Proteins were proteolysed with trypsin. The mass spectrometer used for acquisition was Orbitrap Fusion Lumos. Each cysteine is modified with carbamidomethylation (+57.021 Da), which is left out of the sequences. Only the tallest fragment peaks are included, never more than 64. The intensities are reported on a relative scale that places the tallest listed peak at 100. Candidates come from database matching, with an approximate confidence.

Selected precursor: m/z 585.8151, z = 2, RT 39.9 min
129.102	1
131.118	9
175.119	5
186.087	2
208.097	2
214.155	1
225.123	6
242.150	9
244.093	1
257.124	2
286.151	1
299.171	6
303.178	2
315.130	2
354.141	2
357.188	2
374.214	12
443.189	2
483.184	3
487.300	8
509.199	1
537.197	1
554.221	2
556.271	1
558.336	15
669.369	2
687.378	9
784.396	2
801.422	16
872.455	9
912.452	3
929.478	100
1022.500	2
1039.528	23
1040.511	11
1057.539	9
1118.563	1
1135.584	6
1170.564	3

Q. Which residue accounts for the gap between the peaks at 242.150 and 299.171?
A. Spacing 57.021 -> glycine (G), residue mass 57.021.

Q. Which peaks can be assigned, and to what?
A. y(1) +R at 175.119, y(2) +Q at 303.178, y(3) +A at 374.214, y(4) +I at 487.300, y(5) +A at 558.336, y(6) +E at 687.378, y(7) +N at 801.422, y(8) +A at 872.455, y(9) +G at 929.478, y(10) +Q at 1057.539, b(2) +IQ at 242.150, b(3) +G at 299.171, y(2)-NH3 at 286.151, y(3)-NH3 at 357.188, y(6)-H2O at 669.369, y(7)-NH3 at 784.396, y(9)-NH3 at 912.452, y(10)-H2O at 1039.528, y(10)-NH3 at 1040.511, b(2)-NH3 at 225.123, a(2) at 214.155, int. QG at 186.087, int. NE at 244.093, int. QGA at 257.124, int. ANE at 315.130

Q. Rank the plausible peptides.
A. IQGANEAIAQR 99%

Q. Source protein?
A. MICOS complex subunit MIC60 (g.31312, A0A1B6F4T9, Cuerna arida), residues 395 to 405 (shared; other genes: 1).

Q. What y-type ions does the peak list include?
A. y1, y2, y3, y4, y5, y6, y7, y8, y9 and y10.

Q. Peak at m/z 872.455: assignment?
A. That's y(8) at m/z 872.455, in other words the last 8 residues (ANEAIAQR), charge 1+.

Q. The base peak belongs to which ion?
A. m/z 929.478 = y(9); the last 9 residues (GANEAIAQR), charge 1+.